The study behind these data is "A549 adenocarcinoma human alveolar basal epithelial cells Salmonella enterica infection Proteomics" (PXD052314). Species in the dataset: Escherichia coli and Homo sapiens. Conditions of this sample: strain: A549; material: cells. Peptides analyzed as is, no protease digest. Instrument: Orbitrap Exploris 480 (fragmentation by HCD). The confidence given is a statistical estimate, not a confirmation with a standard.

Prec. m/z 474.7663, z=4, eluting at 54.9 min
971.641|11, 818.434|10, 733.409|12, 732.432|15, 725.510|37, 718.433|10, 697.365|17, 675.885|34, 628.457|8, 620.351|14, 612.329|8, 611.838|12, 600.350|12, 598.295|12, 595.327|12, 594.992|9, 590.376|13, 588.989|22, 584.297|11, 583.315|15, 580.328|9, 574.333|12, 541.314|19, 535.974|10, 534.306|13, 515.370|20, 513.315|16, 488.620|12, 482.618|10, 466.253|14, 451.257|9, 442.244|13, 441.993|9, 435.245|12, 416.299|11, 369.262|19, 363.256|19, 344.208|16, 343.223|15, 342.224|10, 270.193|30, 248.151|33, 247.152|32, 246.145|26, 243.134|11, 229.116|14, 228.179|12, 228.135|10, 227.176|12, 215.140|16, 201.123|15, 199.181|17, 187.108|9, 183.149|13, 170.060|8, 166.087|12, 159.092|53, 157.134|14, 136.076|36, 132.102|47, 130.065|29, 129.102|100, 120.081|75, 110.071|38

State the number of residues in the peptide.
Peptide length = 16 residues.

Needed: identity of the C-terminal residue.
Leucine or isoleucine [L/I].

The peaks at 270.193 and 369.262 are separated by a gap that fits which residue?
Between the peaks lies a gap of 99.069, matching valine (V), for which the residue mass is 99.068.

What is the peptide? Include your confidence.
{"RIVSGSHDRTLKLWDL": "99%"}

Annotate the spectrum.
- y1, 132.102
- y9^2, 580.328
- b2, 270.193
- b3, 369.262
- b5, 513.315
- b6, 600.350
- b11^2, 611.838
- b12^2, 675.885
- b13^2, 732.432
- b13^3, 488.620
- b15^3, 588.989
- y2-H2O, 229.116
- b6-NH3, 583.315
- imm. H, 110.071
- imm. W, 159.092
Apparently also in the isolation window: LEAHFVPLVKRL (3+, m/z 474.63): b2 243.134, y3 416.299, y4 515.370, b5 598.295, b6 697.365, y8 971.641